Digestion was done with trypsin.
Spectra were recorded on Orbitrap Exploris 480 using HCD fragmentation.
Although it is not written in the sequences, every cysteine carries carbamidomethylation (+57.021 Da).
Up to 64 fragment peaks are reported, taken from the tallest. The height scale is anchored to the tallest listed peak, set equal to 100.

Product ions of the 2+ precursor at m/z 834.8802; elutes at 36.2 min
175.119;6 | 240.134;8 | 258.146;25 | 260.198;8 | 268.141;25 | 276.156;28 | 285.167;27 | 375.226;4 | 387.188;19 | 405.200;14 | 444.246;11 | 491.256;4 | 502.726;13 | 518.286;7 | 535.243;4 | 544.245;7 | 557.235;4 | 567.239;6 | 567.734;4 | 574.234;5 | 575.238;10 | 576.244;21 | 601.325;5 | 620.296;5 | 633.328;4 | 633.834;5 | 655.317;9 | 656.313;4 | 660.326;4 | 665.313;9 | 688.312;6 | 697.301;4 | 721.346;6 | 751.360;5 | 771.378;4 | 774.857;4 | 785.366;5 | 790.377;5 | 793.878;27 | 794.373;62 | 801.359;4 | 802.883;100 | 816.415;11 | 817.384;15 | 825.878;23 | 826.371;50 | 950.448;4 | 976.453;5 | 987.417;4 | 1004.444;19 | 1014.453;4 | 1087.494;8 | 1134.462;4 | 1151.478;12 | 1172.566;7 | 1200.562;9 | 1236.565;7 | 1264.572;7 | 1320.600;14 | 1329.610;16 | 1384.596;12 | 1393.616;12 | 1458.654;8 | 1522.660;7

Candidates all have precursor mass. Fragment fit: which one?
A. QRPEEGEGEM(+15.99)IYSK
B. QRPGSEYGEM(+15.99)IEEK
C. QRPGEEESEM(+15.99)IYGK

B
Matches among the b and y ions: 4 for A, 17 for B and 4 for C.

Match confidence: 99%
Matched peaks: 258.146: y2-H2O, 268.141: b2-NH3, 276.156: y2, 285.167: b2, 387.188: y3-H2O, 405.200: y3, 502.726: b9^2, 518.286: y4, 567.239: b10-H2O^2, 567.734: b10-NH3^2, 576.244: b10^2, 601.325: y5-CH4SO, 655.317: b6, 665.313: y5, 688.312: b12-H2O^2, 697.301: b12^2, 794.373: y6, 801.359: b7-NH3, 802.883: precursor-CH4SO^2, 825.878: precursor-H2O^2, 826.371: precursor-NH3^2, 950.448: y8-CH4SO, 976.453: a9, 987.417: b9-NH3, 1004.444: b9, 1014.453: y8, 1134.462: b10-NH3, 1151.478: b10, 1200.562: b11-CH4SO, 1236.565: a11, 1264.572: b11, 1320.600: y12-CH4SO, 1329.610: b12-CH4SO, 1384.596: y12, 1393.616: b12, 1458.654: b13-CH4SO, 1522.660: b13